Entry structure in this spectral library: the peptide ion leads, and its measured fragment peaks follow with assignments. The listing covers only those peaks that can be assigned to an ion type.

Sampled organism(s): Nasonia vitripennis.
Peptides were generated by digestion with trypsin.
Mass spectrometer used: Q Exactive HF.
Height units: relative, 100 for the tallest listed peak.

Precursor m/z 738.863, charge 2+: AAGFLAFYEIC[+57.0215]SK
(102.055,13) = imm E
(115.087,19) = a2
(120.081,100) = imm F
(129.102,38) = y1-H2O
(130.086,9) = y1-NH3
(136.075,37) = imm Y
(143.081,25) = b2
(147.112,15) = y1
(177.102,43) = int(GF-CO)
(200.103,43) = b3
(205.097,23) = int(GF)
(215.139,18) = int(EI-CO)
(233.164,16) = int(FL-CO)
(234.145,13) = y2
(243.134,13) = int(EI)
(261.158,12) = int(FL)
(276.133,16) = int(AGF)
(318.180,17) = int(GFL)
(319.176,65) = a4
(332.196,8) = int(FLA)
(347.170,34) = b4
(389.216,19) = int(AGFL)
(394.174,67) = y3
(432.260,21) = a5
(440.180,11) = int(FYE)
(460.254,15) = b5
(507.259,34) = y4
(511.218,15) = int(AFYE)
(531.292,11) = b6
(636.299,21) = y5
(799.364,49) = y6
(946.433,69) = y7
(1017.469,81) = y8
(1130.554,37) = y9
(1334.654,10) = y11
Probability: 99%

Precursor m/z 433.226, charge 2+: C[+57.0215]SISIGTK
(74.061,3) = imm T
(84.081,21) = imm K-NH3
(86.097,100) = imm L/I
(129.102,42) = y1-H2O
(130.086,13) = y1-NH3
(133.043,43) = a1
(147.112,29) = y1
(201.122,8) = y4-NH3²⁺
(220.075,28) = a2
(230.059,9) = b2-H2O
(230.149,6) = y2-H2O
(248.068,20) = b2
(248.159,9) = y2
(305.182,31) = y3
(343.141,10) = b3-H2O
(361.151,3) = b3
(418.265,12) = y4
(424.217,16) = prec-H2O²⁺
(430.176,5) = b4-H2O
(505.298,41) = y5
(618.386,22) = y6
(705.409,8) = y7
Probability: 99%

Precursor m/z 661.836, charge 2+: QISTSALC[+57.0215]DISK
(101.071,16) = a1
(129.102,43) = y1-H2O
(130.086,15) = y1-NH3
(147.112,26) = y1
(173.129,13) = int(IS-CO)
(201.123,18) = int(IS)
(214.155,84) = a2
(224.138,20) = b2-H2O
(225.123,18) = b2-NH3
(234.145,29) = y2
(242.149,26) = b2
(311.172,9) = b3-H2O
(312.156,13) = b3-NH3
(347.228,13) = y3
(395.193,14) = y7-NH3²⁺
(462.255,12) = y4
(622.287,34) = y5
(652.829,65) = prec-H2O²⁺
(735.376,34) = y6
(806.408,31) = y7
(893.439,50) = y8
(958.428,12) = b9-H2O
(994.496,20) = y9
(1071.508,9) = b10-H2O
(1081.518,100) = y10
Probability: 99%

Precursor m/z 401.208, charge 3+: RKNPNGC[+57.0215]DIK
(84.081,48) = imm K-NH3
(86.097,27) = imm L/I
(112.088,3) = imm R-NH3
(129.102,100) = y1-H2O
(129.113,4) = a1
(130.087,22) = y1-NH3
(147.113,50) = y1
(191.614,4) = b3-NH3²⁺
(240.137,3) = b4-NH3²⁺
(242.185,5) = y2-H2O
(260.198,39) = y2
(297.161,10) = b5-NH3²⁺
(334.185,4) = b6²⁺
(371.249,3) = a3
(382.222,3) = b3-NH3
(399.248,16) = b3
(463.203,5) = b8-NH3²⁺
(471.715,40) = b8²⁺
(592.276,11) = y5
Probability: 99%

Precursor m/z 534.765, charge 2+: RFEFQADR
(84.045,13) = imm E-H2O
(101.071,14) = imm Q
(102.055,15) = imm E
(112.087,16) = imm R-NH3
(120.081,23) = imm F
(157.109,8) = y1-H2O
(158.092,10) = y1-NH3
(175.119,100) = y1
(433.221,6) = b3
(525.762,7) = prec-H2O²⁺
(526.250,43) = prec-NH3²⁺
(765.352,5) = y6
(877.386,6) = b7-NH3
(894.409,23) = b7
(912.417,10) = y7
Probability: 99%